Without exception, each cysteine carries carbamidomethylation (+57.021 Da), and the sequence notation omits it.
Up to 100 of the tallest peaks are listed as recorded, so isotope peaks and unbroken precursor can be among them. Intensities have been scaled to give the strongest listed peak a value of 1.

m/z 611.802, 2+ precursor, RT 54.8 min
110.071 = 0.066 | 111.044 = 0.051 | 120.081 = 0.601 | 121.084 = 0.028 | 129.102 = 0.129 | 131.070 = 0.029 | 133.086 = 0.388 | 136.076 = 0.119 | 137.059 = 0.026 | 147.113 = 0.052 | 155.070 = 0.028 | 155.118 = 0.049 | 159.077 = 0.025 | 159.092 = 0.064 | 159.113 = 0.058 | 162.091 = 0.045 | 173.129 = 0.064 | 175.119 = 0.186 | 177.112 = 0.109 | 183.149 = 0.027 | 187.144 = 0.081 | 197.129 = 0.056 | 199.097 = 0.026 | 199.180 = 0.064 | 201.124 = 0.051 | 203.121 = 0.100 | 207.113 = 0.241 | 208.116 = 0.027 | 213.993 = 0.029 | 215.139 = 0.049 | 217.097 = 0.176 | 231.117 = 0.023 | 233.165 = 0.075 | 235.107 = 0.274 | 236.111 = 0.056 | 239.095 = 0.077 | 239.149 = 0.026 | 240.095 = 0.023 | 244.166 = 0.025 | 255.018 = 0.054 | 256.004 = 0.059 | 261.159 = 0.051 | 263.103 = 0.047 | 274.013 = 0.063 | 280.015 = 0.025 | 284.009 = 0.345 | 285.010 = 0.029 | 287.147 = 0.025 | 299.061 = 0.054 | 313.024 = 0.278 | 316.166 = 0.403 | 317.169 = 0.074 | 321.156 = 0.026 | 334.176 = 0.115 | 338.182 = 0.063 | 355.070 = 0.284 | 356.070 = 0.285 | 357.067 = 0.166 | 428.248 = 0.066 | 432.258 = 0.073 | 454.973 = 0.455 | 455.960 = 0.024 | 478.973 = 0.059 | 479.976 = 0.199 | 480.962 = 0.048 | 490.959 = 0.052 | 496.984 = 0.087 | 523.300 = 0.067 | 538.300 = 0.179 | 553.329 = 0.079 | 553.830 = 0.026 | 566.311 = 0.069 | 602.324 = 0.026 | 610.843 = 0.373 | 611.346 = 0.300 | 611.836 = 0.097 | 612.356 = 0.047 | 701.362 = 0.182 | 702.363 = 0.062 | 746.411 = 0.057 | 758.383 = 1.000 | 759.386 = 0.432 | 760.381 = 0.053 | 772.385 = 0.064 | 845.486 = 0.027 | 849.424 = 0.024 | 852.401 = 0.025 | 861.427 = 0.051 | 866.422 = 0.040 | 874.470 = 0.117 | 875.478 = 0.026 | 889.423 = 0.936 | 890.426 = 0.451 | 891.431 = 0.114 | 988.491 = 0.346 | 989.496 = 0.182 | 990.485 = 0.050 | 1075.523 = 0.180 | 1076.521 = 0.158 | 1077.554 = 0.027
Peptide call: FSVMGYSIYR [secure]
Molecular formula: C57H83N13O15S; Calculated mass: 1221.5852 Da; Share of listed intensity explained: 53%; Cleavages seen: 8 of 9; Taxon: Homo sapiens; Measured neutral mass: 1221.589 Da; Order not shown by the fragments: S7-I8
Assigned peaks: 120.08 is F immonium, 121.08 is F immonium iso1, 136.08 is Y immonium, 173.13 is int SI-CO, 175.12 is y1, 201.12 is int SI, 203.12 is int VM-CO, 207.11 is a2, 208.12 is a2 iso1, 217.10 is b2-H2O, 231.12 is int VM, 235.11 is b2, 236.11 is b2 iso1, 316.17 is b3-H2O, 317.17 is b3-H2O iso1, 321.16 is y2-NH3, 334.18 is b3, 338.18 is y2, 538.30 is y4, 701.36 is y5, 702.36 is y5 iso1, 758.38 is y6, 759.39 is y6 iso1, 889.42 is y7, 890.43 is y7 iso1, 891.43 is y7 iso2, 988.49 is y8, 989.50 is y8 iso1, 1075.52 is y9, 1076.52 is y9 iso1

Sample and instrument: Organism: Homo sapiens. Dissociation method: HCD.